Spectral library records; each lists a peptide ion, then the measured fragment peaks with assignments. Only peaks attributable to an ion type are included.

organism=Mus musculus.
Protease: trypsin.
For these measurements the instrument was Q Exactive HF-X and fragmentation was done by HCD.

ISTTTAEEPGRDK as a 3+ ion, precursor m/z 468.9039
129.1026	827	y1-H2O
147.1132	453	y1
201.1240	347	b2
286.6610	233	y5^2
501.7471	164	y9^2
572.3166	999	y5
646.2996	289	y12^2
701.3707	264	y6
830.4000	349	y7
901.4351	315	y8
1002.4901	208	y9
Confidence: 99%

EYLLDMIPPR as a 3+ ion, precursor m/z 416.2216
104.0533	284	immonium M
136.0761	80	immonium Y
175.1189	569	y1
185.1160	110	y3^2
265.1189	86	a2
272.1714	155	y2
293.1112	133	b2
342.2004	161	internal-LLD
351.2138	102	y3-H2O
369.2239	999	y3
388.1840	113	b3-H2O
406.1965	81	b3
482.3075	50	y4
501.2712	35	b4-H2O
616.2922	31	b5-H2O
Confidence: 99%